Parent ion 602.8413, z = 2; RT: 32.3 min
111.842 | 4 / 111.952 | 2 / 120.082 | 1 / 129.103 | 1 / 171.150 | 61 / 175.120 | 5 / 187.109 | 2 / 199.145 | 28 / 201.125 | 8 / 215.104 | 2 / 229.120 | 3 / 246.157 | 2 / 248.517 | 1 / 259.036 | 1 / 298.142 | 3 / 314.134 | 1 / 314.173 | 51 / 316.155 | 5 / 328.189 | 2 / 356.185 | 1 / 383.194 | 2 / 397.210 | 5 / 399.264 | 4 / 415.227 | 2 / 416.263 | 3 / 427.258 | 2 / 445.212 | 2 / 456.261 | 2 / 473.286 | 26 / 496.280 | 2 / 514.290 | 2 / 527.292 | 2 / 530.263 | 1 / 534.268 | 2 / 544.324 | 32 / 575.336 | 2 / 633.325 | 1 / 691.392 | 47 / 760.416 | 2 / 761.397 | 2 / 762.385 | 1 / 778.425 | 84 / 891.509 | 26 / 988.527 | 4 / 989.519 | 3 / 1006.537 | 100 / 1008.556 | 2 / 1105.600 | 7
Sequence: VVDLSFAGGLAR
ID confidence: firm
Chemical formula: C54H89N15O16; Calculated mass: 1203.6612 Da; Precursor mass error: +5.7 ppm; From protein: FMN-binding glutamate synthase family protein (C3Y92_08075, A0A4P6HPT4); Neutral mass: 1203.668 Da; Residues whose order the peaks leave open: G9-L10
Ion assignments:
111.842 | 4 n/a / 111.952 | 2 n/a / 120.082 | 1 imm(F) / 129.103 | 1 n/a / 171.150 | 61 a2 / 175.120 | 5 y1 / 187.109 | 2 internal VD-CO / 199.145 | 28 b2 / 201.125 | 8 internal LS / 215.104 | 2 internal VD / 229.120 | 3 internal DL / 246.157 | 2 y2 / 248.517 | 1 n/a / 259.036 | 1 n/a / 298.142 | 3 n/a / 314.134 | 1 n/a / 314.173 | 51 b3 / 316.155 | 5 n/a / 328.189 | 2 internal VDL / 356.185 | 1 n/a / 383.194 | 2 n/a / 397.210 | 5 n/a / 399.264 | 4 a4 / 415.227 | 2 n/a / 416.263 | 3 y4 / 427.258 | 2 b4 / 445.212 | 2 n/a / 456.261 | 2 y5-NH3 / 473.286 | 26 y5 / 496.280 | 2 b5-H2O / 514.290 | 2 b5 / 527.292 | 2 y6-NH3 / 530.263 | 1 n/a / 534.268 | 2 n/a / 544.324 | 32 y6 / 575.336 | 2 n/a / 633.325 | 1 n/a / 691.392 | 47 y7 / 760.416 | 2 y8-H2O / 761.397 | 2 y8-NH3 / 762.385 | 1 n/a / 778.425 | 84 y8 / 891.509 | 26 y9 / 988.527 | 4 y10-H2O / 989.519 | 3 y10-NH3 / 1006.537 | 100 y10 / 1008.556 | 2 n/a / 1105.600 | 7 y11

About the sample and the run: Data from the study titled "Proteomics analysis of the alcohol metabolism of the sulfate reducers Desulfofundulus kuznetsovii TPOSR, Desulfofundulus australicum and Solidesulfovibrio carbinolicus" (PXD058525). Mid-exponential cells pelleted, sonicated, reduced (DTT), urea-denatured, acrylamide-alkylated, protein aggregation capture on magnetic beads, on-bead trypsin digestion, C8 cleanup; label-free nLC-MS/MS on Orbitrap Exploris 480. Experimental condition: material: cells; genotype: wild type; treatment: electron donor: methanol; dose: 20 mM; medium: sulfate basal medium with cobalt and vitamin B12; time: mid-exponential phase. Proteins were cut into peptides with trypsin. Spectra from Orbitrap Exploris 480, fragmentation method HCD.